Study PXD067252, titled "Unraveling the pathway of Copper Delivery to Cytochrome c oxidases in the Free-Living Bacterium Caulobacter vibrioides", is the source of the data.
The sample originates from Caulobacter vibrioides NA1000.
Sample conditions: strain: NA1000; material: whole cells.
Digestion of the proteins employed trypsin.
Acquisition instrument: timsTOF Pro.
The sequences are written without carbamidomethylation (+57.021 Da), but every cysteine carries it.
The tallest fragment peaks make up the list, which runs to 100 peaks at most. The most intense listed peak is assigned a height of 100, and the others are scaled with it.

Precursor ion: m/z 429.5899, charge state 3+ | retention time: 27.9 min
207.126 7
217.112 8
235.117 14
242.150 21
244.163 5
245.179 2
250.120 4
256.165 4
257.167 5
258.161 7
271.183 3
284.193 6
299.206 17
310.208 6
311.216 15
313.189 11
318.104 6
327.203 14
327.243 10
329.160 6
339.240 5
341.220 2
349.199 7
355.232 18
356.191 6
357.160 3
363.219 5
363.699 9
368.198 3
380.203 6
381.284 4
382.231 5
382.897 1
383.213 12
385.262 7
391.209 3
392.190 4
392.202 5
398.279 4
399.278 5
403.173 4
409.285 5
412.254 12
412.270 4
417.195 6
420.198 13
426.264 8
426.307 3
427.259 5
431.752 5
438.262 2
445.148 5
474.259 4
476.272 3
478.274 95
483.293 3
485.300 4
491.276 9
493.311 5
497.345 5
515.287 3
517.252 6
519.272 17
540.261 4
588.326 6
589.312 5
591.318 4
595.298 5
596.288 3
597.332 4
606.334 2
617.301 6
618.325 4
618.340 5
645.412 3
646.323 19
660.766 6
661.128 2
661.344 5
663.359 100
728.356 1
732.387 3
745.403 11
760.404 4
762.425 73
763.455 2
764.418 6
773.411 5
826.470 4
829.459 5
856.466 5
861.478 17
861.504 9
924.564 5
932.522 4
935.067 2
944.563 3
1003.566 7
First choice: VALAAVVGQPHPK 99%
Chemical formula: C59H99N17O15
Mass error: -2.2 ppm
Backbone bonds with an ion: 8 of 12
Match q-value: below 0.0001
From protein: 3-methylmercaptopropionyl-CoA ligase (CCNA_00970, A0A0H3C895)
Residues: 468-480
Protein's organism: Caulobacter vibrioides
Residues whose order the peaks leave open: V1-L3, P10-H11, P12-K13
Fragment matches: 235.117 int(PH), 242.150 int(AAV), 244.163 y2, 256.165 int(ALA), 284.193 b3, 327.203 int(ALAA), 355.232 b4, 420.198 int(GQPH), 426.264 b5, 478.274 y4, 589.312 y5-NH3, 606.334 y5, 646.323 y6-NH3, 663.359 y6, 745.403 y7-NH3, 762.425 y7, 861.504 y8, 932.522 y9, 1003.566 y10